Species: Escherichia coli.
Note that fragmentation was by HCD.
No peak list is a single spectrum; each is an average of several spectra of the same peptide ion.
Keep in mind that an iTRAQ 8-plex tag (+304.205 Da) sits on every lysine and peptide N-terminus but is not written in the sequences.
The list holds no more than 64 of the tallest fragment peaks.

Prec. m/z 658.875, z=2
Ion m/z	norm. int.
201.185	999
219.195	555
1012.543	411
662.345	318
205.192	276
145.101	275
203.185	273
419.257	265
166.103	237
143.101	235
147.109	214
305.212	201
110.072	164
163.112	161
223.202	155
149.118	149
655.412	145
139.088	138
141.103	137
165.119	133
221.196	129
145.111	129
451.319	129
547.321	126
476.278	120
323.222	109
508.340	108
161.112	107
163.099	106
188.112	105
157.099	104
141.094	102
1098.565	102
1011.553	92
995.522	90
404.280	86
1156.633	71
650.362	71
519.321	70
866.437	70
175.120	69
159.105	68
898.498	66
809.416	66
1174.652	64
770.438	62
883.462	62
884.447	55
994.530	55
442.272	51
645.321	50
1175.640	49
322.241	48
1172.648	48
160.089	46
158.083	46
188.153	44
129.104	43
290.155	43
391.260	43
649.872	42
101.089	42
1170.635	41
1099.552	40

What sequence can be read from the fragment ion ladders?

Precursor m/z 658.875, charge 2+, neutral mass 1315.735 Da.

From the C-terminus, the y series, with water plus one proton (19.018) as its origin:
y1 451.319: +432.301 = K(+304.21)
y2 508.340: +57.021 = G
y3 655.412: +147.072 = F
y4 770.438: +115.026 = D
y? 898.498: +128.060 = maybe Q, or A + G; order not shown
Mass difference, last y ion to MH+: 418.24 = N with the terminal +304.21

b series, N-terminal end first, starting from the mass of a proton (1.007):
b1 419.257: +418.250 = N with the terminal +304.21
b2 476.278: +57.021 = G
b3 547.321: +71.043 = A
b4 662.345: +115.024 = D
b5 809.416: +147.071 = F
b6 866.437: +57.021 = G
The whole peptide (MH+ - H2O) lies 432.30 above the last b ion, matching K(+304.21)

The assignment is NGADFGK, and calculation gives its mass as 1315.735 Da.

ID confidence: near certain, 99%
Fragment annotation: tag ion 305.212 | a1 391.260 | b1 419.257 | y1 451.319 | b2 476.278 | y2 508.340 | a3 519.321 | b3 547.321 | b4-NH3 645.321 | precursor-H2O²⁺ 649.872 | precursor-NH3²⁺ 650.362 | y3 655.412 | b4 662.345 | y4 770.438 | b5 809.416 | b6 866.437 | y6 898.498